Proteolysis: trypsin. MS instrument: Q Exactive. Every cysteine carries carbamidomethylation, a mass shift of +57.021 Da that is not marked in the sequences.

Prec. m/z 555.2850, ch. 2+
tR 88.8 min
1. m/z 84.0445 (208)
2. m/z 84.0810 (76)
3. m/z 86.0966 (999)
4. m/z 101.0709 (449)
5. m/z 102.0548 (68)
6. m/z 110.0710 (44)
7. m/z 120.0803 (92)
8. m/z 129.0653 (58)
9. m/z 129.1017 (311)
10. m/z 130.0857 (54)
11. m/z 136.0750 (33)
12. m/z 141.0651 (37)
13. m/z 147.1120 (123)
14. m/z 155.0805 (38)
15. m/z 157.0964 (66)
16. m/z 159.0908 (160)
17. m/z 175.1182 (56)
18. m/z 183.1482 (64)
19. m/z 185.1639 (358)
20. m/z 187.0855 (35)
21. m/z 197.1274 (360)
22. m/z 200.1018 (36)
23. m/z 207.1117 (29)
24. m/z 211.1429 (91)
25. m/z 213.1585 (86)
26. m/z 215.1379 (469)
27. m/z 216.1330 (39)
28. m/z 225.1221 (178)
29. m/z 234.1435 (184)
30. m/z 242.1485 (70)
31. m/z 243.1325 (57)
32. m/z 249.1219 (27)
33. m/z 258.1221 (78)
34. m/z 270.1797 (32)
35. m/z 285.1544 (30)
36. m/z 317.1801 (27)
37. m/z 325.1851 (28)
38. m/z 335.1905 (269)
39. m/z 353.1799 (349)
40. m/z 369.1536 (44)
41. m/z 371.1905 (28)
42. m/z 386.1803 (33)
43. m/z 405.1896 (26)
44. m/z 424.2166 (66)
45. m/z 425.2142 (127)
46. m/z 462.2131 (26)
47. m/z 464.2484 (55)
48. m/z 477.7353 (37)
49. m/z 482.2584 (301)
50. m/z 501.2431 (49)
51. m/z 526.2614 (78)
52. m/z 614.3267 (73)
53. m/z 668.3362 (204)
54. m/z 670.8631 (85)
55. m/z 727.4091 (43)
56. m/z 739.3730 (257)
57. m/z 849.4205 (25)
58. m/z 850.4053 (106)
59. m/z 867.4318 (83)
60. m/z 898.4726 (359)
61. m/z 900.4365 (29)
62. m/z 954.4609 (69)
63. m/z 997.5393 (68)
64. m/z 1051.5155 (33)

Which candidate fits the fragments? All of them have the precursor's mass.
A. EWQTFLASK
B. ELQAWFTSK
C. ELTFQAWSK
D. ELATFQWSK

ELQAWFTSK (B). Matched b and y fragment ions: 2 for A, 9 for B, 4 for C and 4 for D.

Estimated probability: 0.99
Peak annotations: 147.11 y_1, 234.14 y_2, 335.19 y_3, 482.26 y_4, 668.34 y_5, 739.37 y_6, 867.43 y_7, 243.13 b_2, 371.19 b_3, 129.10 y_1-H2O, 130.09 y_1-NH3, 216.13 y_2-H2O, 317.18 y_3-H2O, 464.25 y_4-H2O, 849.42 y_7-H2O, 850.41 y_7-NH3, 425.21 y_7-H2O^2+, 225.12 b_2-H2O, 353.18 b_3-H2O, 424.22 b_4-H2O, 102.05 a_1, 215.14 a_2, 200.10 int QA, 242.15 int LQ, 249.12 int FT, 258.12 int AW, 386.18 int QAW, 405.19 int AWF, 84.04 E-H2O immonium, 84.08 K-NH3 immonium, 86.10 L/I immonium, 101.07 Q immonium, 120.08 F immonium, 159.09 W immonium